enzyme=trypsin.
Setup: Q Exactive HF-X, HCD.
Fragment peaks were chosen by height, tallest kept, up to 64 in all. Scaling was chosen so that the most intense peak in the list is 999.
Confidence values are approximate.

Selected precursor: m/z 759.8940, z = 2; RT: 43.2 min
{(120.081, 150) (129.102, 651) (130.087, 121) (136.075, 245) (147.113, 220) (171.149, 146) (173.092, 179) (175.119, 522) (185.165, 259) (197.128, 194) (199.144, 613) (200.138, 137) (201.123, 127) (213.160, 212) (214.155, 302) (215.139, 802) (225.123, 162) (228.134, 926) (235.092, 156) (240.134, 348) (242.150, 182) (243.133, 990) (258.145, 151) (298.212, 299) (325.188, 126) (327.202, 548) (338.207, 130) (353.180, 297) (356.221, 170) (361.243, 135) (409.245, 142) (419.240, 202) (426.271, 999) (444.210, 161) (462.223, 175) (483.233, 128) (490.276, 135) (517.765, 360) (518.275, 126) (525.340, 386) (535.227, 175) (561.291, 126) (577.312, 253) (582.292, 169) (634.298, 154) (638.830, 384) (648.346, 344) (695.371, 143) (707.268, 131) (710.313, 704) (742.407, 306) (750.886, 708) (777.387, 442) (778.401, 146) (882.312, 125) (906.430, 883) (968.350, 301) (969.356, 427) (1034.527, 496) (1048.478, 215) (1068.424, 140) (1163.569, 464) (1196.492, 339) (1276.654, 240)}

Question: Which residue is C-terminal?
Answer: That is arginine (R).

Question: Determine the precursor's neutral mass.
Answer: With 1.00728 as the proton mass, (m/z − 1.00728) × 2 = 1517.773 Da.

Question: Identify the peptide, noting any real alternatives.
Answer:
* EIIEKEEASAPFR	0.99

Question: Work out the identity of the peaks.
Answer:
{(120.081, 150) [imm. F] (129.102, 651) [none] (130.087, 121) [none] (136.075, 245) [none] (147.113, 220) [none] (171.149, 146) [none] (173.092, 179) [none] (175.119, 522) [y1] (185.165, 259) [none] (197.128, 194) [none] (199.144, 613) [none] (200.138, 137) [none] (201.123, 127) [none] (213.160, 212) [none] (214.155, 302) [none] (215.139, 802) [a2] (225.123, 162) [b2-H2O] (228.134, 926) [none] (235.092, 156) [none] (240.134, 348) [int. EK-H2O] (242.150, 182) [none] (243.133, 990) [b2] (258.145, 151) [int. EK] (298.212, 299) [none] (325.188, 126) [none] (327.202, 548) [none] (338.207, 130) [b3-H2O] (353.180, 297) [none] (356.221, 170) [b3] (361.243, 135) [none] (409.245, 142) [none] (419.240, 202) [y3] (426.271, 999) [none] (444.210, 161) [none] (462.223, 175) [none] (483.233, 128) [none] (490.276, 135) [y4] (517.765, 360) [y9++] (518.275, 126) [none] (525.340, 386) [none] (535.227, 175) [none] (561.291, 126) [none] (577.312, 253) [y5] (582.292, 169) [y10++] (634.298, 154) [none] (638.830, 384) [y11++] (648.346, 344) [y6] (695.371, 143) [y12++] (707.268, 131) [none] (710.313, 704) [none] (742.407, 306) [none] (750.886, 708) [parent-H2O++] (777.387, 442) [y7] (778.401, 146) [none] (882.312, 125) [none] (906.430, 883) [y8] (968.350, 301) [none] (969.356, 427) [none] (1034.527, 496) [y9] (1048.478, 215) [none] (1068.424, 140) [none] (1163.569, 464) [y10] (1196.492, 339) [none] (1276.654, 240) [y11]}